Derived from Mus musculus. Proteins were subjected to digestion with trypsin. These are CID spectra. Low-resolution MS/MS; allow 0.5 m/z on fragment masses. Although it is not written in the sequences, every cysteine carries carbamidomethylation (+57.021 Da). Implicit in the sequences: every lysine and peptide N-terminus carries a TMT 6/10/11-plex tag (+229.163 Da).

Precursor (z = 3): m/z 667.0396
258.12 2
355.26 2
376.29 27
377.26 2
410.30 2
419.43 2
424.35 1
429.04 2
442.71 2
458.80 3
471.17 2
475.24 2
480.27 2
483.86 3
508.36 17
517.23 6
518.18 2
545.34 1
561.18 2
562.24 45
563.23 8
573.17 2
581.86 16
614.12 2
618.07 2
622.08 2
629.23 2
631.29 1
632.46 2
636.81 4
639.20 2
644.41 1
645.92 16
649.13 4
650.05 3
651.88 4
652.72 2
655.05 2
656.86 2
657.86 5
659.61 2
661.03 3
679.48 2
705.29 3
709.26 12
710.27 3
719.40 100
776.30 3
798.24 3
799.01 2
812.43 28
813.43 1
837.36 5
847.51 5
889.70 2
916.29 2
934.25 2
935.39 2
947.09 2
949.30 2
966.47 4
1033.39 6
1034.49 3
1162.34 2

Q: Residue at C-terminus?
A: Lysine, K.

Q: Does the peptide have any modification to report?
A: None to report.

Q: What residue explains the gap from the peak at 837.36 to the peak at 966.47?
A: With a residue mass of 129.04, glutamate (E) matches the gap of 129.11.

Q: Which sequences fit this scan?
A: QIGTFASVEQFWK, 0.99

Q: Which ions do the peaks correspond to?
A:
376.29 → y1
377.26 → y1 isotope
458.80 → b7-H2O++
471.17 → b2
483.86 → y5++
508.36 → b8-H2O++
517.23 → b8++
562.24 → y2
563.23 → y2 isotope
581.86 → b9++
629.23 → b4
636.81 → b10-H2O++
645.92 → b10++
709.26 → y3
719.40 → b11++
776.30 → b5
812.43 → b12++ or y12-H2O++
837.36 → y4
847.51 → b6
966.47 → y5
1033.39 → b8
1034.49 → b8 isotope

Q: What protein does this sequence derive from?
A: Eukaryotic translation initiation factor 4E type 2 (Eif4e2, Q8BMB3), residues 84 to 96.

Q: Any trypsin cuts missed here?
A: The peptide contains none.

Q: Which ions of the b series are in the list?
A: b2, b4, b5, b6, b8, b9, b10 and b11.

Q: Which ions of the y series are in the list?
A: y1, y2, y3, y4 and y5.